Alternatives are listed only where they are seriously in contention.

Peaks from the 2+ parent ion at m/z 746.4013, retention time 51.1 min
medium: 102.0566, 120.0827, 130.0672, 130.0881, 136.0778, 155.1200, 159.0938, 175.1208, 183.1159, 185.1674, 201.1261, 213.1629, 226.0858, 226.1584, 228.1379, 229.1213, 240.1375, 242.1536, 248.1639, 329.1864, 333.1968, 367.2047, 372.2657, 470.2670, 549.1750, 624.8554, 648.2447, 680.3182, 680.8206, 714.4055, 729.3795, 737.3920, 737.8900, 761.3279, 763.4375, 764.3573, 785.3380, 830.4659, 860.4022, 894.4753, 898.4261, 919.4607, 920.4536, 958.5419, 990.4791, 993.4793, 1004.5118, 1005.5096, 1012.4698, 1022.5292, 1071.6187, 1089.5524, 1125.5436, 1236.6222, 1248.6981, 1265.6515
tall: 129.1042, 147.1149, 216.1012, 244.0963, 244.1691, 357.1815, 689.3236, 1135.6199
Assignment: NEILQMMM[Oxidation]IKPK (low, 55%); alternatively NEILQMM[Oxidation]MIKPK (low, 40%)
Positional isomers that this scan does not fully resolve.
From protein: Fe-S cluster assembly ATPase SufC (sufC, A0A291KH10)
Protein positions: 156-167
Labelled peaks for the first candidate: 102.0566 immonium E | 129.1042 y1-H2O | 130.0881 y1-NH3 | 147.1149 y1 | 216.1012 a2 | 226.0858 b2-H2O | 226.1584 y2-H2O | 242.1536 int. LQ | 244.0963 b2 | 244.1691 y2 | 329.1864 a3 | 357.1815 b3 | 372.2657 y3 | 470.2670 b4 | 624.8554 y10++ | 714.4055 precursor-CH4SO++ | 737.3920 precursor-H2O++ | 737.8900 precursor-NH3++ | 763.4375 y6 | 894.4753 y7 | 1005.5096 y8-NH3 | 1022.5292 y8 | 1071.6187 y9-CH4SO | 1135.6199 y9 | 1248.6981 y10

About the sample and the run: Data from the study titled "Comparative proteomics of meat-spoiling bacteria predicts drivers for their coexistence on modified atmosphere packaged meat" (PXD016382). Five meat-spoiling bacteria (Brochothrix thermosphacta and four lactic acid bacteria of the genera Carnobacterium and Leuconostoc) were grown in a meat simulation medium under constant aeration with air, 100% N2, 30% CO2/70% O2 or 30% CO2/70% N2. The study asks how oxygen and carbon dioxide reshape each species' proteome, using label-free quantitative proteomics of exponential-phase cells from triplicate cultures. Recorded for this sample: material: bacterial cells; medium: meat simulation medium; time: exponential growth phase. The enzyme used for digestion was trypsin. The instrument was Q Exactive HF-X, and the fragmentation method was HCD.